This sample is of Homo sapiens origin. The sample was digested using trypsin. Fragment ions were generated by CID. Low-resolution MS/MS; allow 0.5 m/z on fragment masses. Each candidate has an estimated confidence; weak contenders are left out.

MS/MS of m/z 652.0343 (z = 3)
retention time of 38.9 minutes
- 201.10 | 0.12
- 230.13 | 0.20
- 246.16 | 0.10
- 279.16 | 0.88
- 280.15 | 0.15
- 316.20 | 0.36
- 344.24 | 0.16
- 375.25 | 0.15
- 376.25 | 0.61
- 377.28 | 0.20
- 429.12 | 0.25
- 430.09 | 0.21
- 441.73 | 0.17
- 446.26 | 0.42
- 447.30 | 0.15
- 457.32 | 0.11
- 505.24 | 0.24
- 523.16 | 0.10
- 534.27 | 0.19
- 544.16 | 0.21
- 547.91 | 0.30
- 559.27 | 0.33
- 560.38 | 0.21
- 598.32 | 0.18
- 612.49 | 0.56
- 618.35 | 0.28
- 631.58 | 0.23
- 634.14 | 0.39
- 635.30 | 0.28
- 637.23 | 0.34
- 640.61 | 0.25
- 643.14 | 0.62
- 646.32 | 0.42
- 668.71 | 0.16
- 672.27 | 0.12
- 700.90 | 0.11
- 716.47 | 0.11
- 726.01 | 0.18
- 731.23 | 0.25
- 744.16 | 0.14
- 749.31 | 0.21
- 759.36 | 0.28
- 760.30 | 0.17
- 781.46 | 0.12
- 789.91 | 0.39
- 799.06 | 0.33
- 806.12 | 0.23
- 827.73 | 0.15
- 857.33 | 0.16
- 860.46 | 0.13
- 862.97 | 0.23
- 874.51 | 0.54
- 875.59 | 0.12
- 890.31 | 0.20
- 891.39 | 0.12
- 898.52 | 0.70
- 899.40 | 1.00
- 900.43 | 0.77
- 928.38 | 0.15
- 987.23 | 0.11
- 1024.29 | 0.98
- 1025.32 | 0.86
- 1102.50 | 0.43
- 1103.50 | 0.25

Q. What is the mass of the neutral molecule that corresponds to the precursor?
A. It comes to 1953.081 Da, via (m/z − 1.00728) × 3.

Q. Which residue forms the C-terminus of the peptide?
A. Lysine (K)

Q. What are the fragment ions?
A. 376.25 is y(1), 377.28 is y(1) 13C, 429.12 is a(3) or y(2)-H2O, 457.32 is b(3), 618.35 is y(5), 640.61 is b(12)++, 643.14 is b(5), 646.32 is precursor-H2O+++, 668.71 is b(13)++, 726.01 is b(15)++, 749.31 is y(15)++, 789.91 is b(17)++, 799.06 is y(16)++, 827.73 is y(17)++

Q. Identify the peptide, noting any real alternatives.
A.
1. [+229.1629]-AGVADPRASPGAGGGGAK[+229.1629] - high

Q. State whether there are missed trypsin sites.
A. Number missed: 1, directly after R7.